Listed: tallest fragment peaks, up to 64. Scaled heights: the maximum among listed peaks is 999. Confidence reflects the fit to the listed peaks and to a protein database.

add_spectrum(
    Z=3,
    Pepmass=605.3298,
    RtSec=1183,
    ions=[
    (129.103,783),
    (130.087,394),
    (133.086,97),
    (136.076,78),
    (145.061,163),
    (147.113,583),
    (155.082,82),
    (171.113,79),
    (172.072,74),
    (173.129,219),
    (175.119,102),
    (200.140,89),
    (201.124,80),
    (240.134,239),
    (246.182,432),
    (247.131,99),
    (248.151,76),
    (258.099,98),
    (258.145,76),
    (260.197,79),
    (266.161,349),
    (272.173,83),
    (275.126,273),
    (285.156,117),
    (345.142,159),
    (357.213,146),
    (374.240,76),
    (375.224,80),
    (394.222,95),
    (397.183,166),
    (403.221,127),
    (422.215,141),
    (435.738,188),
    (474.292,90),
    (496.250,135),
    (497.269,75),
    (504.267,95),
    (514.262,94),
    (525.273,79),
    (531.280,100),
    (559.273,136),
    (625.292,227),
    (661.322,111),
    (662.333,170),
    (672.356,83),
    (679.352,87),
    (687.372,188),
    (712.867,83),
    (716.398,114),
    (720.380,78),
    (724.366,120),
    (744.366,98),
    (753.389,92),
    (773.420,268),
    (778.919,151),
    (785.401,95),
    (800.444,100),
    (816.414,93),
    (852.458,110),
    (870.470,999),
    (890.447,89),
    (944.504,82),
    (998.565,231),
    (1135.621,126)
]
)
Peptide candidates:
1. GSLGNIHHKPGGGQVEVK | confident, 99%
Precursor error: +4.5 ppm
Intensity explained: 73%
Bonds covered: 11 of 17
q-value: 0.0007
Protein: Microtubule-associated protein tau (MAPT, P10636)
Residues: 640-657
Taxon: Homo sapiens
Observed mass: 1812.968 Da
Assigned peaks: 870.470 y9 | 129.103 y1-H2O | 147.113 y1 | 246.182 y2 | 130.087 y1-NH3 | 266.161 HK internal | 275.126 HH internal | 773.420 y8 | 240.134 b3-H2O | 998.565 y10 | 173.129 SL-CO internal | 435.738 y9^2 | 662.333 b7-NH3 | 397.183 PGGGQ internal | 145.061 b2 | 778.919 y15^2 | 357.213 y3-H2O | 422.215 GNIH internal | 496.250 PGGGQV internal | 403.221 HHK internal | 1135.621 y11 | 285.156 LGN internal | 716.398 y7 | 852.458 y9-H2O | 247.131 HH-CO internal | 816.414 b8 | 474.292 y4 | 679.352 b7 | 155.082 PG internal | 944.504 b9 | 201.124 SL internal | 375.224 y3 | 525.273 b6-NH3 | 171.113 LG internal | 720.380 b15^2 | 258.145 b3 | 172.072 GN internal

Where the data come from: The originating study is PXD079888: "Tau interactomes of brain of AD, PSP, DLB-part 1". The sample was obtained from Homo sapiens. Misfolded tau aggregates were immunoprecipitated from postmortem brain of patients with Alzheimer's disease, progressive supranuclear palsy and dementia with Lewy bodies to compare disease-specific tau interactomes. PBS-soluble and sarkosyl-soluble brain fractions were pulled down with the misfolded-tau antibody T18 and quantified by label-free LC-MS/MS, with each sample injected twice. The sample: material: postmortem brain; clinical group: dementia with Lewy bodies; treatment: pull-down with T18 anti-misfolded tau antibody. Proteolysis was carried out with trypsin. Note that the data were acquired on Q Exactive with HCD fragmentation.